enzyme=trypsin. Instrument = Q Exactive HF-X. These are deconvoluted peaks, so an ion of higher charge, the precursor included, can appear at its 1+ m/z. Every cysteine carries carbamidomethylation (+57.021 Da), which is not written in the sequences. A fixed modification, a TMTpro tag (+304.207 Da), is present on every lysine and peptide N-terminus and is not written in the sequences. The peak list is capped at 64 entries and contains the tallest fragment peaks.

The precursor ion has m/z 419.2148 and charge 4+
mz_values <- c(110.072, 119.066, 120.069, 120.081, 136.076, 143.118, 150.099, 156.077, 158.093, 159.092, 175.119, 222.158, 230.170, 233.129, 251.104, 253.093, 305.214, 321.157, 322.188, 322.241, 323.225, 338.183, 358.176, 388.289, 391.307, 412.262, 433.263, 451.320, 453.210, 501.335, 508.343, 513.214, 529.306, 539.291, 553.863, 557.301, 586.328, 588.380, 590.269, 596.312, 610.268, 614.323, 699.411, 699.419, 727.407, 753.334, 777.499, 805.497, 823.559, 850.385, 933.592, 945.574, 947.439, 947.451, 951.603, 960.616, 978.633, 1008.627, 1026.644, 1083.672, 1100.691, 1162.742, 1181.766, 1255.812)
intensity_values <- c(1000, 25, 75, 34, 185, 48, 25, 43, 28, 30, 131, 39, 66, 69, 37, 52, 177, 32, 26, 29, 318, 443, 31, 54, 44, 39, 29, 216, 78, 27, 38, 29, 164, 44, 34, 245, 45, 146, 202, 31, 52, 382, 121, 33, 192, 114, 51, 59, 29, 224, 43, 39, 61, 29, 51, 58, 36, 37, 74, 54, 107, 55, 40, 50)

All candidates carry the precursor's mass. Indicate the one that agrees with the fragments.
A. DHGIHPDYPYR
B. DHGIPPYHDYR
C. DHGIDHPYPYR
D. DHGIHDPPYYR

Selected: B, DHGIPPYHDYR.

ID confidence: confident
Ion assignments: [(175.119, "y1"), (338.183, "y2"), (453.210, "y3"), (590.269, "y4"), (753.334, "y5"), (850.385, "y6"), (947.439, "y7"), (557.301, "b2"), (614.323, "b3"), (727.407, "b4"), (158.093, "y1-17"), (321.157, "y2-17"), (539.291, "b2-18"), (596.312, "b3-18"), (529.306, "a2"), (586.328, "a3"), (699.411, "a4"), (253.093, "int(HD)"), (358.176, "int(PPY)"), (513.214, "int(PYHD)"), (110.072, "imm. H"), (136.076, "imm. Y"), (305.214, "intact tag")]